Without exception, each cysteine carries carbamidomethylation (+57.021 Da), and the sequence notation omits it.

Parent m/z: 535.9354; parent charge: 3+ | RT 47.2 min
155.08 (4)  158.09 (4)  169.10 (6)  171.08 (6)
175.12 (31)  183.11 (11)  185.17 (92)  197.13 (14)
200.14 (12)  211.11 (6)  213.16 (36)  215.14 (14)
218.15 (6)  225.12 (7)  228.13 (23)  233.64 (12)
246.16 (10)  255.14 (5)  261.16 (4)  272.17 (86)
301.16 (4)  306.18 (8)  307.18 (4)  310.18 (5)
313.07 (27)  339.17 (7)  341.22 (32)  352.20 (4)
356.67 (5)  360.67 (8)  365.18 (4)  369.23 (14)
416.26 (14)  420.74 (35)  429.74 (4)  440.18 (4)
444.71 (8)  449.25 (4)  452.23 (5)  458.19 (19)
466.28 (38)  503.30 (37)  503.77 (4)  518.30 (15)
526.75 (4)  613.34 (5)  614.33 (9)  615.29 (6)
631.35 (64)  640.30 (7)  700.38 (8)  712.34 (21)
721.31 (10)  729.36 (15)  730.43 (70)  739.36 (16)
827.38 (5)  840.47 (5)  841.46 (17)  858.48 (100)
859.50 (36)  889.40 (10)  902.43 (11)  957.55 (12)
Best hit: QWTAHGGPAYAPPPR
Assignment confidence: probable, 90%
Not ruled out: none close
Calculated monoisotopic mass: 1604.7848 Da
Share of listed intensity explained: 21%
Precursor neutral mass: 1604.784 Da
Residues whose order the peaks leave open: Q1-A9, Y10-A11
Fragment assignments: 175.12 y1, 272.17 y2, 369.23 y3, 466.28 y4, 233.64 y4++, 700.38 y6, 158.09 y1-NH3, 255.14 y2-NH3, 352.20 y3-NH3, 449.25 y4-NH3, 721.31 b7-NH3, 360.67 b7-H2O++, 889.40 b9-NH3, 444.71 b9-H2O++
Looks chimeric with: IVQVQSGIAR (2+, m/z 535.82): 213.16 b2, 246.16 y2, 341.22 b3, 416.26 y4, 503.30 y5, 631.35 y6, 730.43 y7, 858.48 y8, 957.55 y9

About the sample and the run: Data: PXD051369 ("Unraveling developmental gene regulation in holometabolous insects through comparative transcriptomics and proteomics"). In terms of species, the sample is from Bombyx mori. Conditions of this sample: material: whole animal; time: pupa, day 3 post-pupation; stage: pupa. Enzyme used for proteolysis: trypsin. The measurements used Orbitrap Exploris 480 as the mass spectrometer and HCD for fragmentation.